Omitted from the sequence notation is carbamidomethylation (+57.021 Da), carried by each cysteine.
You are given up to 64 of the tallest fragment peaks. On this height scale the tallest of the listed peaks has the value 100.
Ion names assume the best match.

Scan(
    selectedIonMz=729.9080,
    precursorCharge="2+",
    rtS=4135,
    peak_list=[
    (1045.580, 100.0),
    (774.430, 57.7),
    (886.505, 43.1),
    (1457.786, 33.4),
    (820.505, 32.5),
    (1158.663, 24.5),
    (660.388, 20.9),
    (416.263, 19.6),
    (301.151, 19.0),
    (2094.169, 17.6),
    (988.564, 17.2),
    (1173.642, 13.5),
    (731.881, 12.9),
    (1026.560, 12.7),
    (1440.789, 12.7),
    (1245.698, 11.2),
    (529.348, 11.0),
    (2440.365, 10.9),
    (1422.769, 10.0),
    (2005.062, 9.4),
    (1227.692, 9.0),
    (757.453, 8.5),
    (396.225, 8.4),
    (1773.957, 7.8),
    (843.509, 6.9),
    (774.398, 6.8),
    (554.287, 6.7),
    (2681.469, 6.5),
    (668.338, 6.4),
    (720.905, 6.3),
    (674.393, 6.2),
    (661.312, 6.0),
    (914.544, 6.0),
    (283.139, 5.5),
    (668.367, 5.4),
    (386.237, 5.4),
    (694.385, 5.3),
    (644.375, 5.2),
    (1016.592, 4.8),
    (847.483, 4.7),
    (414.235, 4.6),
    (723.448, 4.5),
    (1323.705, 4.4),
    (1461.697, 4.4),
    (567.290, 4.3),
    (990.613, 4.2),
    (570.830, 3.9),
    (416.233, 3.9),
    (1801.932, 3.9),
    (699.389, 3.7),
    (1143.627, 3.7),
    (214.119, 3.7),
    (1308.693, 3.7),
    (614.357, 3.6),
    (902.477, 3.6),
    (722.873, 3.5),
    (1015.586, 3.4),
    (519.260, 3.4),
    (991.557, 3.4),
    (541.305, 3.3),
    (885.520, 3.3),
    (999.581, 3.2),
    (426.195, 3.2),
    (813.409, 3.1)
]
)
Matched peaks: {"y4": 416.26, "y5 +L": 529.35, "y6 +M": 660.39, "y7 +N": 774.43, "y9 +TI": 988.56, "y10 +G": 1045.58, "y11 +I": 1158.66, "y12 +S": 1245.70, "b2 +VN": 214.12, "b3 +S": 301.15, "b4 +I": 414.24, "y11-H2O++": 570.83, "y12-H2O": 1227.69, "b3-H2O": 283.14, "b4-H2O": 396.23, "b7-NH3": 668.37, "prec-H2O++": 720.91}
Sequence: VNSIGTINMLGLAR
Posterior probability: 0.99
Also possible: n/a
Chemical formula: C62H111N19O19S
Explained intensity: 46%
Backbone bonds with an ion: 8 of 13
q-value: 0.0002
Measured neutral mass: 1457.801 Da

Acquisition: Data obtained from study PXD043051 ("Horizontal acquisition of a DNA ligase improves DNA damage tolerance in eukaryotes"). Sample from Adineta vaga. Experimental condition: material: whole animal soluble protein extract. The proteins had been digested by trypsin. Which instrument? timsTOF Pro.